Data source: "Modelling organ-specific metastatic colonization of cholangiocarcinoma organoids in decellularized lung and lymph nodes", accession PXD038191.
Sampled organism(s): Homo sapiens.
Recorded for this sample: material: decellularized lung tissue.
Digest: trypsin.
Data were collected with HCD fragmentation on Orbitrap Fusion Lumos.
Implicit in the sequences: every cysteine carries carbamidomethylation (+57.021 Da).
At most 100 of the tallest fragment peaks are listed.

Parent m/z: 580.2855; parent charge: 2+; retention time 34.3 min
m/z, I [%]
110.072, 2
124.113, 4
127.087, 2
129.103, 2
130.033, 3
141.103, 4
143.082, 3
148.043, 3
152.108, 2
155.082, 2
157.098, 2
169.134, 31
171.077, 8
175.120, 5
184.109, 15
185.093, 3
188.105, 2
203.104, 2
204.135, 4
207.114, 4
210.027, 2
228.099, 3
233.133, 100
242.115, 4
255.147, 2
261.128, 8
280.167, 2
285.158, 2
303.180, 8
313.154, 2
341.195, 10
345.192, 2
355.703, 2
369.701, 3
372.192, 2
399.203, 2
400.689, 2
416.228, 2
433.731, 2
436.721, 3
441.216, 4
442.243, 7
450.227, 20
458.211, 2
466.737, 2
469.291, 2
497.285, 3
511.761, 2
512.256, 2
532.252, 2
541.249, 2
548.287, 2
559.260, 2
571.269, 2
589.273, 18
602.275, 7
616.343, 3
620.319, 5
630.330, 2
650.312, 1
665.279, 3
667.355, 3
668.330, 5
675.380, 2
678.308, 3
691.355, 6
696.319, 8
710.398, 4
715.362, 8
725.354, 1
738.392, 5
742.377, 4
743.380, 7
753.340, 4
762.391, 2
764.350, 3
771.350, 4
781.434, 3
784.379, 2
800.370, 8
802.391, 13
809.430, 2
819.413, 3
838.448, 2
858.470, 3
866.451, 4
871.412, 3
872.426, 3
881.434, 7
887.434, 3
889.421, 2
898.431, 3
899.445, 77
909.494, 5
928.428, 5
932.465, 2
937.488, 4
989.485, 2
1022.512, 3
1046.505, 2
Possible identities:
#1 M[Oxidation]IPSLCTHGK	near certain
Molecular formula: C48H82N14O15S2
Calculated mass: 1158.5526 Da
Mass error: +3.4 ppm
Matched intensity: 49%
Cleavages seen: 7 of 9
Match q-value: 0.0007
Source protein: Fibrillin-1 (FBN1, P35555)
Residues: 1034-1043
Protein's organism: Homo sapiens
Measured neutral mass: 1158.556 Da
Order not shown by the fragments: M1-I2, G9-K10
Identified fragments: 110.072 (Imm-H) | 129.103 (y1-H2O) | 157.098 (internal PS-CO) | 185.093 (internal PS) | 204.135 (y2) | 233.133 (a2) | 261.128 (b2) | 341.195 (y3) | 442.243 (y4) | 450.227 (y8(2+)) | 458.211 (internal PSLC) | 548.287 (parent-CH4SO(2+)) | 559.260 (internal PSLCT) | 602.275 (y5) | 696.319 (internal PSLCTH) | 715.362 (y6) | 784.379 (y7-H2O) | 802.391 (y7) | 881.434 (y8-H2O) | 899.445 (y8)